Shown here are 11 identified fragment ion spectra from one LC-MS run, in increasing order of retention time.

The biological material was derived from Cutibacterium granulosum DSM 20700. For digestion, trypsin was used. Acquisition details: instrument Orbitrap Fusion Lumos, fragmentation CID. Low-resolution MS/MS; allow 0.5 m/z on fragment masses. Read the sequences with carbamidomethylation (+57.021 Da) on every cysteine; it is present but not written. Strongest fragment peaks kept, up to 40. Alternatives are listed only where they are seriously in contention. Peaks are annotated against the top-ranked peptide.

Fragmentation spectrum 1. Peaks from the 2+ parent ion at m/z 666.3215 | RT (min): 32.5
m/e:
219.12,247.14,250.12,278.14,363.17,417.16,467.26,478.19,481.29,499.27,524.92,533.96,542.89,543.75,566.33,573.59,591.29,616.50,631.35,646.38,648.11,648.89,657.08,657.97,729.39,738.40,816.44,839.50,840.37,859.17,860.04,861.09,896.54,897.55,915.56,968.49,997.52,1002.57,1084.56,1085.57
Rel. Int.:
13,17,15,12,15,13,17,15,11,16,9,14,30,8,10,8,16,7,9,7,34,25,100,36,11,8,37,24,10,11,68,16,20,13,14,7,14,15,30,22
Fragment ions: y3 +TSR = 363.17 | y4 +D = 478.19 | y5 +L = 591.29 | y6 +M(ox) = 738.40 | y7 +T = 839.50 | y8 +G = 896.54 | y9 +T = 997.52 | y9²⁺ = 499.27 | y10 +S = 1084.56 | y10²⁺ = 542.89 | y11²⁺ +F = 616.50 | b2 +VF = 247.14 | b9 = 968.49 | y10-H2O²⁺ = 533.96 | b4-H2O = 417.16 | a2 = 219.12 | parent-H2O²⁺ = 657.08 | y7+i = 840.37 | y8+i = 897.55 | y10+i = 1085.57
Leading candidate: VFSTGTM(ox)LDTSR with an M+1 precursor
Posterior probability: 0.99
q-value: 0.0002
Stretches of unproven order: T10-R12

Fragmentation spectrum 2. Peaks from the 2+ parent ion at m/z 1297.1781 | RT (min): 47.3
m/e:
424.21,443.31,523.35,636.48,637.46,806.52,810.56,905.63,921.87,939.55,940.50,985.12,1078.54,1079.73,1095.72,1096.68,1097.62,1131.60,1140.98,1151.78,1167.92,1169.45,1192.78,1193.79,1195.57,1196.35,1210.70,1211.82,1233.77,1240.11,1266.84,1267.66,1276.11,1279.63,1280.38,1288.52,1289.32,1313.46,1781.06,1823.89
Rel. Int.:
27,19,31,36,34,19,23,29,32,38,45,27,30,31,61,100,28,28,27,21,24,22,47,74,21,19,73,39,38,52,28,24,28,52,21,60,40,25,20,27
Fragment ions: y7 = 810.56 | y8 +E = 939.55 | y9 +R = 1095.72 | y10 +D = 1210.70 | b19²⁺ = 985.12 | b5-H2O = 424.21 | b6-H2O = 523.35 | b7-H2O = 636.48 | b9-H2O = 806.52 | b10-H2O = 905.63 | parent-NH3²⁺ = 1288.52 | y10+i = 1211.82
Leading candidate: SVPSAVLVAVNTEDDREVSQHIAR with an M+1 precursor
Posterior probability: 0.90
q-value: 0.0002
Stretches of unproven order: S1-D14, V18-S19, Q20-R24

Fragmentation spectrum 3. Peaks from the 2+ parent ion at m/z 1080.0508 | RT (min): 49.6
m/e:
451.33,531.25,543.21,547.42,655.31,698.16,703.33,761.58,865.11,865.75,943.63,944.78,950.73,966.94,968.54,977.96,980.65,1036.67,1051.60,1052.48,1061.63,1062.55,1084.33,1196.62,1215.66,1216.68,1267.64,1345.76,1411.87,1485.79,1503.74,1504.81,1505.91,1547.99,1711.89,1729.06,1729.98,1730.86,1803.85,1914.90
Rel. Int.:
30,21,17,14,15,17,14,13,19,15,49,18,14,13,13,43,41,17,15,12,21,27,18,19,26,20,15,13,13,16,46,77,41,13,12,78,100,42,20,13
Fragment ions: y5 = 547.42 | y9 = 943.63 | y14 = 1503.74 | y16 +PQ = 1729.06 | y16²⁺ = 865.11 | y18²⁺ +PK = 977.96 | b6 = 655.31 | b11 = 1215.66 | b13 +PV = 1411.87 | y14-H2O = 1485.79 | y16-NH3 = 1711.89 | y18-H2O²⁺ = 968.54 | y9+i = 944.78 | b11+i = 1216.68 | y16+i = 1729.98
Leading candidate: GFPKPQPACTMPVAEGMIVK with an M+1 precursor
Posterior probability: 0.90
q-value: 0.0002
Stretches of unproven order: G1-F2, P3-K4, P5-Q6, P7-M11, P12-V13, A14-E15, G16-K20

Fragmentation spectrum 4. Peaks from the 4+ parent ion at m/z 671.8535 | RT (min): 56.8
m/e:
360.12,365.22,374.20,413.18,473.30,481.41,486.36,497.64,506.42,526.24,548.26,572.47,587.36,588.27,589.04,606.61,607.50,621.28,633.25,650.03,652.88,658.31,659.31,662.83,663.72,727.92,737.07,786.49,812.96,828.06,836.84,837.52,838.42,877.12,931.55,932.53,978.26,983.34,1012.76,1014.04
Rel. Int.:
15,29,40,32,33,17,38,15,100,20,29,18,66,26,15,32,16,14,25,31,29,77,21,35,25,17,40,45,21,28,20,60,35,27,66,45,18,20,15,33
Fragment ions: y3 +QAR = 374.20 | y4 +V = 473.30 | y5 +N = 587.36 | y6 +A = 658.31 | y8 +GA = 786.49 | y10²⁺ +PQ = 506.42 | y12²⁺ +EA = 606.61 | y13²⁺ +L = 662.83 | y17²⁺ = 877.12 | b8 = 931.55 | b13²⁺ = 737.07 | b15²⁺ +EA = 836.84 | b18²⁺ +PQG = 978.26 | b13-H2O²⁺ = 727.92 | b15-H2O²⁺ = 828.06 | y7²⁺ or b6-H2O²⁺ = 365.22 | y5+i = 588.27 | y6+i = 659.31 | b8+i = 932.53
Leading candidate: YVFTVHALPTETLEAPQGAANVQAR with an M+1 precursor
Posterior probability: 0.90
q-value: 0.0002
Stretches of unproven order: Y1-L8, P9-T12, E14-A15, P16-Q17, Q23-R25

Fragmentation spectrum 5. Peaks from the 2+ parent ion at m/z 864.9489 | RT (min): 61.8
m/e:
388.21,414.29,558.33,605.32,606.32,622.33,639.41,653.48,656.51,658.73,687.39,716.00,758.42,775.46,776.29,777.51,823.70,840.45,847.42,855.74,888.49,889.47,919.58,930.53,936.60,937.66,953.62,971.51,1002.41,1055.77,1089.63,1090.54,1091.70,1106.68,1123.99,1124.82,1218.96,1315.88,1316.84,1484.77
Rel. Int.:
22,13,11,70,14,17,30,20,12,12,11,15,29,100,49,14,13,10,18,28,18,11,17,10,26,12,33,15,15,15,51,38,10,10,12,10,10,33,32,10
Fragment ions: y5 = 605.32 | y7 +GI = 775.46 | y8 +L = 888.49 | y9 +N = 1002.41 | y10 +S = 1089.63 | y13²⁺ +NNL = 716.00 | b6 = 639.41 | b8 +SN = 840.45 | b9 +L = 953.62 | y7-NH3 = 758.42 | b6-NH3 = 622.33 | b9-NH3 = 936.60 | b11-NH3 = 1106.68 | parent-H2O²⁺ = 855.74 | y5+i = 606.32 | y7+i = 776.29 | y8+i = 889.47 | b9-NH3+i = 937.66 | y10+i = 1090.54
Leading candidate: ALLNNLSNLGIEDDAR with an M+1 precursor
Posterior probability: 0.90
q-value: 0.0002
Stretches of unproven order: A1-L3, N4-L6, G10-I11, E12-R16

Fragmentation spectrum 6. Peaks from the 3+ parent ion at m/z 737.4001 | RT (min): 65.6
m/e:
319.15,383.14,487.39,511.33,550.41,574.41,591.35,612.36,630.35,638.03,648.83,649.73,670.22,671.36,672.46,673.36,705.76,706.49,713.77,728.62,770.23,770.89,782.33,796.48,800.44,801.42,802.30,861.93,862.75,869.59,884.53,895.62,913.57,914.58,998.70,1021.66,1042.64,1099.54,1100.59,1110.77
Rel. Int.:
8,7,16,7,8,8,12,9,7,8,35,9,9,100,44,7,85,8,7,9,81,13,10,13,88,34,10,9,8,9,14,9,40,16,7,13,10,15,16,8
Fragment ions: y3 +GDK = 319.15 | y5 +PA = 487.39 | y6 +S = 574.41 | y7 +P = 671.36 | y8 +E = 800.44 | y9 +L = 913.57 | y10 +W = 1099.54 | y10²⁺ = 550.41 | b11 = 1110.77 | b12²⁺ +W = 648.83 | b13²⁺ +L = 705.76 | b14²⁺ +E = 770.23 | y8-H2O = 782.33 | b16²⁺ or y16-H2O²⁺ = 861.93 | y7+i = 672.46 | y8+i = 801.42 | y9+i = 914.58
Leading candidate: RIAAGQLGMVLWLEPSPAGDK with an M+1 precursor
Posterior probability: 0.90
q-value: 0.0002
Stretches of unproven order: R1-L11, P17-A18, G19-K21

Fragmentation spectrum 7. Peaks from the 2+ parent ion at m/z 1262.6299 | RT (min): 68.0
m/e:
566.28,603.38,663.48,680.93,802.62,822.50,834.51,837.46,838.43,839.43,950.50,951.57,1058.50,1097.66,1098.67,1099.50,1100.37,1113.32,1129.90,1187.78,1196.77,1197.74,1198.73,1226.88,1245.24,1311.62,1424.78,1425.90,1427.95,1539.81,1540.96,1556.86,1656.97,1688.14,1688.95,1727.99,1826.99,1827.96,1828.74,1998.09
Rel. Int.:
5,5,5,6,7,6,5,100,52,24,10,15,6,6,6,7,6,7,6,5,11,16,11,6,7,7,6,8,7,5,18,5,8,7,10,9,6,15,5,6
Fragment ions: y5 = 603.38 | y7 +PH = 837.46 | y8 +I = 950.50 | y9 +F = 1097.66 | y10 +V = 1196.77 | y11 +D = 1311.62 | y12 +L = 1424.78 | y13 +D = 1539.81 | y16 +TAD = 1826.99 | y23²⁺ = 1197.74 | b12 = 1099.50 | b7-H2O = 566.28 | b16-NH3 = 1556.86 | y7+i = 838.43 | b12+i = 1100.37
Leading candidate: EAIAAAGITADDLDVFIPHQANDR with an M+1 precursor
Posterior probability: 0.90
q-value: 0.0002
Stretches of unproven order: A2-I8, T9-D11, P18-H19, Q20-R24

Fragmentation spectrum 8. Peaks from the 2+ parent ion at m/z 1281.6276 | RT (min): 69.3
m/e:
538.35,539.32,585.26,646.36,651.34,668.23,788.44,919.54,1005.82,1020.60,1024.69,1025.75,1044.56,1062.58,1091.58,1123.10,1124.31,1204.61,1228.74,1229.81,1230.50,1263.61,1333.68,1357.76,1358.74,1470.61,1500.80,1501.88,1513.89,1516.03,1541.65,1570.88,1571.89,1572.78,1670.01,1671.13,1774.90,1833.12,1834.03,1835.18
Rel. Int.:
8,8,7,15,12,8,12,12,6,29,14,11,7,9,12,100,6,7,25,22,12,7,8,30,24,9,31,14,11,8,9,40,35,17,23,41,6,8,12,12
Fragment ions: y4 = 538.35 | y5 +L = 651.34 | y6 +H = 788.44 | y7 +M = 919.54 | y8 +T = 1020.60 | y9 +A = 1091.58 | y10 +H = 1228.74 | y11 +E = 1357.76 | y13 +GV = 1513.89 | y14 +G = 1570.88 | y15 +V = 1670.01 | y16 +Y = 1833.12 | y18²⁺ +SQ = 1024.69 | b11 = 1204.61 | b12 +E = 1333.68 | b13 +H = 1470.61 | b14 +A = 1541.65 | y10+i = 1229.81 | y11+i = 1358.74 | y14+i = 1571.89
Leading candidate: WMPVSQYVGGVEHATMHLLYSR with an M+1 precursor
Posterior probability: 0.99
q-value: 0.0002
Stretches of unproven order: W1-V4, S5-Q6, G10-V11, L19-R22

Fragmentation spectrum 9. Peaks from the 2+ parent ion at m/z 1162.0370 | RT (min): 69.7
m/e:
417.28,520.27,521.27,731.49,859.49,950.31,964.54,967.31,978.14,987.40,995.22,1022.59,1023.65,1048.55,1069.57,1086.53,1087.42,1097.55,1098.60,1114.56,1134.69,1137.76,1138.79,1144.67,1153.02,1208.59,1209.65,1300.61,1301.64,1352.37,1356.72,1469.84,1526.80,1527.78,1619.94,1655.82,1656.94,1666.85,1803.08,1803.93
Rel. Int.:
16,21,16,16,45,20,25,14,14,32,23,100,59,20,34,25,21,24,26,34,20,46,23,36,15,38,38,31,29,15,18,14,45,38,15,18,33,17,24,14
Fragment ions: y3 +IER = 417.28 | y7 = 859.49 | y8 +Y = 1022.59 | y9 +D = 1137.76 | y10 +A = 1208.59 | y12 +NF = 1469.84 | y13 +G = 1526.80 | y14 +E = 1655.82 | y15 +F = 1803.08 | y16²⁺ +W = 995.22 | b3 +WFW = 520.27 | b7 = 967.31 | b8 +F = 1114.56 | b10 +AD = 1300.61 | b7-NH3 = 950.31 | b8-NH3 = 1097.55 | a8 = 1086.53 | y8+i = 1023.65 | y9+i = 1138.79 | b10+i = 1301.64 | y13+i = 1527.78 | y15+i = 1803.93
Leading candidate: WFWFEGNFADYEANKIER with an M+1 precursor
Posterior probability: 0.98
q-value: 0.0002
Stretches of unproven order: W1-F2, E12-K15, I16-R18

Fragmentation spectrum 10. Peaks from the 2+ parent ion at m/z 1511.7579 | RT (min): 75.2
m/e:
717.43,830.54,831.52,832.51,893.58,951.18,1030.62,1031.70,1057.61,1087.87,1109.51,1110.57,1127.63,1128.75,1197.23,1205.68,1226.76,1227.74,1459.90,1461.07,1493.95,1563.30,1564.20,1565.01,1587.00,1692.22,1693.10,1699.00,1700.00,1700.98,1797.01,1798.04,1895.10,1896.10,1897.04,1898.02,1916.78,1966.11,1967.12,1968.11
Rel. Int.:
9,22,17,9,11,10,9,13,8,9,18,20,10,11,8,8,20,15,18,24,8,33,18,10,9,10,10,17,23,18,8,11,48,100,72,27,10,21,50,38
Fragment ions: y6 = 717.43 | y7 +L = 830.54 | y9 +TV = 1030.62 | y11 +PV = 1226.76 | y16 = 1699.00 | y17 +V = 1798.04 | y18 +P = 1895.10 | y19 +A = 1966.11 | b9 = 893.58 | b11 +YA = 1127.63 | b11-H2O = 1109.51 | b11-NH3 = 1110.57 | y11+i = 1227.74
Leading candidate: FFAGATNAIYAPVGGDENPVTVLQDVEAR with an M+1 precursor
Posterior probability: 0.85
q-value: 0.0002
Stretches of unproven order: F1-I9, G14-N18, P19-V20, T21-V22, Q24-R29

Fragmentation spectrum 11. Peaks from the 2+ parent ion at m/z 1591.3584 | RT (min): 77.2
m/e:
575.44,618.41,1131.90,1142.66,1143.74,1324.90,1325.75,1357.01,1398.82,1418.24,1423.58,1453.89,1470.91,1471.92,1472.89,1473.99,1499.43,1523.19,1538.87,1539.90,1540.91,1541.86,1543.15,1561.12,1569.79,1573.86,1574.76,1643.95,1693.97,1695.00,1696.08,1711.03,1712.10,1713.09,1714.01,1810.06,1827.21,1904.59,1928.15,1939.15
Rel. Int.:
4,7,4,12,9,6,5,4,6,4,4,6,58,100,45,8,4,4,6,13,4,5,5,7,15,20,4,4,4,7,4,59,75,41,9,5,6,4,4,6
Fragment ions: y5 = 618.41 | y10 = 1142.66 | y14 = 1538.87 | y16 +AT = 1711.03 | y18 +ID = 1939.15 | b4 = 575.44 | b13 = 1470.91 | b14 +A = 1541.86 | y12-H2O = 1324.90 | y16-NH3 = 1693.97 | b13-NH3 = 1453.89
Leading candidate: MWTRPSLSVLAIDATPVAEAINILPSVCR with an M+1 precursor
Posterior probability: 0.90
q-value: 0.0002
Stretches of unproven order: M1-R4, P5-A11, I12-D13, P16-E19, A20-L24, P25-R29